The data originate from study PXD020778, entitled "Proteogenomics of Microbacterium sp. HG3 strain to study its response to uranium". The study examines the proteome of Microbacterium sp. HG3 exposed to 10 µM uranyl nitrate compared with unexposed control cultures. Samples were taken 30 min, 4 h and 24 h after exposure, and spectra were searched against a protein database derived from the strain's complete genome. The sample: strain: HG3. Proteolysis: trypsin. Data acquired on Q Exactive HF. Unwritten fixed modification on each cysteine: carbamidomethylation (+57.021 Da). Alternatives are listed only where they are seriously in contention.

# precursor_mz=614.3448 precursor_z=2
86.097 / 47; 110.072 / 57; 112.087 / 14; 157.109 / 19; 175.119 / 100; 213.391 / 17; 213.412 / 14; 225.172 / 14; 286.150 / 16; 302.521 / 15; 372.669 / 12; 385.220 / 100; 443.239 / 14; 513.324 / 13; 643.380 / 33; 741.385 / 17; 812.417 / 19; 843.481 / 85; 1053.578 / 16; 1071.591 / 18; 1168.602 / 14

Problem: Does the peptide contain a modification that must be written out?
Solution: Negative.

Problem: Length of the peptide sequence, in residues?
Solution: It has 11 residues.

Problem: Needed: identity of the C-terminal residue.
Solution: That is arginine (R).

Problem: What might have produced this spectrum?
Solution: RIDAEGVALQR
Match confidence: high
Other possibilities: RLDAEGVALQR (very low)

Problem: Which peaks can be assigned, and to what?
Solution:
175.12 → y1
643.38 → y6
843.48 → y8
1071.59 → y10
385.22 → b3
741.39 → b7
812.42 → b8
1053.58 → b10
157.11 → y1-H2O
286.15 → y2-NH3
86.10 → immonium L/I
112.09 → immonium R-NH3

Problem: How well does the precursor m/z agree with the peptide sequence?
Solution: Compared with the calculated m/z (614.3438), the error amounts to +1.6 ppm.

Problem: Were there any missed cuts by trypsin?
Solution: No cut occurred after R1, so the count is 1.

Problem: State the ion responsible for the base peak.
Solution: m/z 385.220 is due to b3, that is, the first 3 residues (RID), charge 1+.